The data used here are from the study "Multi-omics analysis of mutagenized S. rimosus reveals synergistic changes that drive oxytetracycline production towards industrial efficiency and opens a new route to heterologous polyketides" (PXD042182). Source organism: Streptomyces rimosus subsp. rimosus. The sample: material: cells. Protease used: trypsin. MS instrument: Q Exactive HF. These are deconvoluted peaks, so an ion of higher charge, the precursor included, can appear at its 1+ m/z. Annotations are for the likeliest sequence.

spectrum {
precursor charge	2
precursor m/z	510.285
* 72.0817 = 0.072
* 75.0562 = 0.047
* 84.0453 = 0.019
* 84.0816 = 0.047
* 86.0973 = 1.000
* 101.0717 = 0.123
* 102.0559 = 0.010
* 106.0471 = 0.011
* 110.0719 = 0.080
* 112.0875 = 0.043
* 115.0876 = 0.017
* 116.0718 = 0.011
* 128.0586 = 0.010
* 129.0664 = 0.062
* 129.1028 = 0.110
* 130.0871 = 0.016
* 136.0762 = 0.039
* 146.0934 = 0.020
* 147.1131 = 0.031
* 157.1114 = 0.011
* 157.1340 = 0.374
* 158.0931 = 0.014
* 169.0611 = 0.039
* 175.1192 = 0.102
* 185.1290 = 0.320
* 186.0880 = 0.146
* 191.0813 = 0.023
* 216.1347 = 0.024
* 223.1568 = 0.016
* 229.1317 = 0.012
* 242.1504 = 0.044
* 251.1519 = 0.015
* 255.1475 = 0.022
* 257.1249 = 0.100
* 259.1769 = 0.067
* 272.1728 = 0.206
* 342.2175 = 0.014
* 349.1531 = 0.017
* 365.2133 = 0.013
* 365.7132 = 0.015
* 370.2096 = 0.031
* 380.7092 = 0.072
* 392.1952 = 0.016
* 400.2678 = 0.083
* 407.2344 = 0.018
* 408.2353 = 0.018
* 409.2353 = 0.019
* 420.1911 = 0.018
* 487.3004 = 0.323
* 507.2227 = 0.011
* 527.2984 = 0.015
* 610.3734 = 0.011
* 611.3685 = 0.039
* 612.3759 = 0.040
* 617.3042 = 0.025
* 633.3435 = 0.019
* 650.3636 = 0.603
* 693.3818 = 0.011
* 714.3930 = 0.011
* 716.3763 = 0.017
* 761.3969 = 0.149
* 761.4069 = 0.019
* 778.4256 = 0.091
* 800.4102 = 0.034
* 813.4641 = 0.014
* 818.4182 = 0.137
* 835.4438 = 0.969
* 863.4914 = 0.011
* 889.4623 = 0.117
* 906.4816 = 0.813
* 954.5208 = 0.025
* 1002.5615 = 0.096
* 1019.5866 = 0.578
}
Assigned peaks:
imm L/I: 86.0973
y7: 835.4438
y8: 906.4816
y5: 650.3636
a2: 157.1340
y4: 487.3004
b2: 185.1290
y2: 272.1728
y6-NH3: 761.3969
internal GQ: 186.0880
y7-NH3: 818.4182
imm Q: 101.0717
y8-NH3: 889.4623
y1: 175.1192
internal AGQ: 257.1249
y6: 778.4256
y3: 400.2678
y6-H2O++: 380.7092
internal AG: 129.0664
imm K-NH3: 84.0816
b3: 242.1504
imm R-NH3: 112.0875
imm Y: 136.0762
b4: 370.2096
internal SK: 216.1347
y2-NH3: 255.1475
y5-NH3: 633.3435
imm Q-NH3: 84.0453
internal AGQY: 420.1911
internal GQY: 349.1531
a4: 342.2175
y1-NH3: 158.0931
Proposed peptide: IAGQYSKPR - high, 99%
PTMs: none | Formula: C45H74N14O13 | Intensity explained: 79% | Backbone bonds with an ion: 8 of 8 | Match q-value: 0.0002 | Protein: Phospho-2-dehydro-3-deoxyheptonate aldolase (aroH2, A0ABY3Z8L0)